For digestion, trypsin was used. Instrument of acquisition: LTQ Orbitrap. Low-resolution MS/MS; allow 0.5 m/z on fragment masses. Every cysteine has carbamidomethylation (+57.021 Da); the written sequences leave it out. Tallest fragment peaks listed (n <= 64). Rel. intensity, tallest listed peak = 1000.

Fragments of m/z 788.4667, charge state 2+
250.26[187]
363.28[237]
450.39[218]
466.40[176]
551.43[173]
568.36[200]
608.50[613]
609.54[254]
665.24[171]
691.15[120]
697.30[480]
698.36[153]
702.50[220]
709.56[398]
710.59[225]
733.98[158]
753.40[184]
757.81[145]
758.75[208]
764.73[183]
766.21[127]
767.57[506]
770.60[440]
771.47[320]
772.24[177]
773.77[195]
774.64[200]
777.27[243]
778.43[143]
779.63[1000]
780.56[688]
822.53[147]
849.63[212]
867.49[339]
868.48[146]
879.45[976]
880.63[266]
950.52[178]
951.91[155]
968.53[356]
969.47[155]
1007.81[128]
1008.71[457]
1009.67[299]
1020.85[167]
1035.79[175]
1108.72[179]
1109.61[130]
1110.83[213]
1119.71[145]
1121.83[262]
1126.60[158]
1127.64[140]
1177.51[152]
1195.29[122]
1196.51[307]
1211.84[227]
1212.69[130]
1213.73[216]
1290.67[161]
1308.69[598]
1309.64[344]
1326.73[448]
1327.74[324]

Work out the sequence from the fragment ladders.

The precursor at m/z 788.4667, charge 2+, has a neutral mass of 1574.919 Da.

Reading the y ions from the C-terminus, with water plus a proton (19.018) as the start:
y2 250.26: +231.24 = a gap (could be A + C(+57.02), in either order)
y3 363.28: +113.02 = L/I
y4 450.39: +87.11 = S
y5 551.43: +101.04 = T
y6 608.50: +57.07 = G
y7 709.56: +101.06 = T
y8 822.53: +112.97 = L/I
y9 879.45: +56.92 = G
y10 1008.71: +129.26 = E
y11 1121.83: +113.12 = L/I
What remains between the final y ion and the whole peptide (MH+)? 454.10 = an unread stretch

b series, reading in from the N-terminus, initial value a proton (1.007):
b ion 568.36: +567.35 = an unread stretch
b ion 697.30: +128.94 = E
b ion 867.49: +170.19 = a gap (could be A + V, or G + L/I, in either order)
b ion 968.53: +101.04 = T
b ion 1126.60: +158.07 = a gap (could be A + S, or G + T, in either order)
b ion 1213.73: +87.13 = S
b ion 1326.73: +113.00 = L/I
MH+ less water exceeds the last b ion by 231.19, corresponding to a gap (could be A + C(+57.02), in either order)

Sequence with mass gaps: <gap 454.10>LEGLTGTSL<gap 231.24>. Leu and Ile weigh the same, so both are written L.

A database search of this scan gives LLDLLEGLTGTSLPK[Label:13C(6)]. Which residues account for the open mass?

Gap 454.10 -> LLDL (454.279)
Gap 231.24 -> PK[Label:13C(6)] (231.168)
Whole peptide: calculated 1574.923 Da, measured 1574.919.

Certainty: 0.99
Ion assignments: 250.26 y2 +PK[Label:13C(6)], 363.28 y3 +L, 450.39 y4 +S, 551.43 y5 +T, 608.50 y6 +G, 709.56 y7 +T, 822.53 y8 +L, 879.45 y9 +G, 1008.71 y10 +E, 1121.83 y11 +L, 568.36 b5, 697.30 b6 +E, 867.49 b8 +GL, 968.53 b9 +T, 1126.60 b11 +GT, 1213.73 b12 +S, 1326.73 b13 +L, 849.63 b8-H2O, 950.52 b9-H2O, 1108.72 b11-H2O, 1308.69 b13-H2O, 779.63 prec-H2O++, 609.54 y6 isotope, 698.36 b6 isotope, 710.59 y7 isotope, 868.48 b8 isotope, 880.63 y9 isotope, 969.47 b9 isotope, 1009.67 y10 isotope, 1109.61 b11-H2O isotope, 1127.64 b11 isotope, 1309.64 b13-H2O isotope, 1327.74 b13 isotope